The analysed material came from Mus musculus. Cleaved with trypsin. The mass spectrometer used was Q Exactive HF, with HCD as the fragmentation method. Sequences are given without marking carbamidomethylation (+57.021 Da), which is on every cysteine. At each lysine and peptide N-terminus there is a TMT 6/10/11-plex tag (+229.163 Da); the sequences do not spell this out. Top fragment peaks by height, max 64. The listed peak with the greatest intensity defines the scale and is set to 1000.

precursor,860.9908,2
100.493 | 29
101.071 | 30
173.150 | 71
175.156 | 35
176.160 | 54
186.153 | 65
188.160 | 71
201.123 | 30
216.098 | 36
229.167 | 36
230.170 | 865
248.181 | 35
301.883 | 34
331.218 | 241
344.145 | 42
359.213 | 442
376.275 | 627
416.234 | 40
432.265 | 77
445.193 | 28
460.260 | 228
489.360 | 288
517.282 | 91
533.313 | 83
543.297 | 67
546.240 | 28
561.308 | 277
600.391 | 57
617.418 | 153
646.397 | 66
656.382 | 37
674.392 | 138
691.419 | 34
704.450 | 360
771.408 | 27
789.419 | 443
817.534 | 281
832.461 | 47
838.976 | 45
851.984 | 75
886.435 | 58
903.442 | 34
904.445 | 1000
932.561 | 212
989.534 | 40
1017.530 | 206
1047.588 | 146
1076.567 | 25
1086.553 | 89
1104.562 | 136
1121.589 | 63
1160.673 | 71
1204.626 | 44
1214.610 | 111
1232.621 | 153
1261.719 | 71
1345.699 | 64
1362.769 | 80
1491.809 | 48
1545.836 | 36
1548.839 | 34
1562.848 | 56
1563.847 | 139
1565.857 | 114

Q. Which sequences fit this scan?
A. ETTLDDISQIK
How sure: 0.99
Other candidates: none in contention

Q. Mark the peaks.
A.
m/z 101.071: imm. Q
m/z 201.123: int IS
m/z 216.098: int SQ
m/z 230.170: intact tag
m/z 331.218: a1
m/z 344.145: int LDD
m/z 359.213: b1
m/z 376.275: y1
m/z 432.265: a2
m/z 445.193: int TLDD
m/z 460.260: b2
m/z 489.360: y2
m/z 533.313: a3
m/z 543.297: b3-H2O
m/z 561.308: b3
m/z 600.391: y3-NH3
m/z 617.418: y3
m/z 646.397: a4
m/z 656.382: b4-H2O
m/z 674.392: b4
m/z 704.450: y4
m/z 771.408: b5-H2O
m/z 789.419: b5
m/z 817.534: y5
m/z 851.984: prec-H2O^2
m/z 886.435: b6-H2O
m/z 904.445: b6
m/z 932.561: y6
m/z 989.534: a7
m/z 1017.530: b7
m/z 1047.588: y7
m/z 1076.567: a8
m/z 1086.553: b8-H2O
m/z 1104.562: b8
m/z 1160.673: y8
m/z 1204.626: a9
m/z 1214.610: b9-H2O
m/z 1232.621: b9
m/z 1261.719: y9
m/z 1345.699: b10
m/z 1362.769: y10

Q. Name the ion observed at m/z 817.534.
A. m/z: 817.534 | Ion: y5 | Description: the last 5 residues (ISQIK), charge 1+

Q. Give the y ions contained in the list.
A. y1, y2, y3, y4, y5, y6, y7, y8, y9 and y10.

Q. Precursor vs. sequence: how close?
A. Against the calculated m/z of 860.9903, the error is +0.6 ppm.

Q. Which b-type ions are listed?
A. b1, b2, b3, b4, b5, b6, b7, b8, b9 and b10.